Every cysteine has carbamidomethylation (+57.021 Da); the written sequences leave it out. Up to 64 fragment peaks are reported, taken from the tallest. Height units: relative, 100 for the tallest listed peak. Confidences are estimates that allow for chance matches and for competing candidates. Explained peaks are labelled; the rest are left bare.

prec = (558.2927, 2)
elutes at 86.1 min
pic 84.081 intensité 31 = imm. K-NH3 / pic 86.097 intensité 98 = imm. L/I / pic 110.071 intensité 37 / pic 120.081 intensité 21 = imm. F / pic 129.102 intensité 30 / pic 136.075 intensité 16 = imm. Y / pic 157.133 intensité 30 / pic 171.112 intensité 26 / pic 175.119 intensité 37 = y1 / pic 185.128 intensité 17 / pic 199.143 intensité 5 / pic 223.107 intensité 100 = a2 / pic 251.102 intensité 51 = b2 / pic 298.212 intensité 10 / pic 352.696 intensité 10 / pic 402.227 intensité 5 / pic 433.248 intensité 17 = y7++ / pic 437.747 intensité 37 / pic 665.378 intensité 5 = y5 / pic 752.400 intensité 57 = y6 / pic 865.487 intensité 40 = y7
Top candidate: SYLSFTNKR
Confidence: fairly high, 95%
Molecular formula: C50H78N14O15
Calculated monoisotopic mass: 1114.5771 Da
Bonds covered: 4 of 8
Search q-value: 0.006
Protein: Peptide synthetase (PP_5609, A0A140FWG1)
Protein positions: 117-125
Taxon: Pseudomonas putida
Precursor neutral mass: 1114.571 Da
Residues the ladder does not order: S1-Y2, F5-K8

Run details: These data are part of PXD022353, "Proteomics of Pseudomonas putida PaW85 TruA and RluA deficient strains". The sample under study is from Pseudomonas putida KT2440. Recorded for this sample: strain: PaW85 (KT2440 isogenic); material: whole cells; genotype: rluA deletion; medium: M9 glucose + casamino acids; time: mid-log phase. Proteins were proteolysed with trypsin. The peptides were measured on LTQ Orbitrap XL.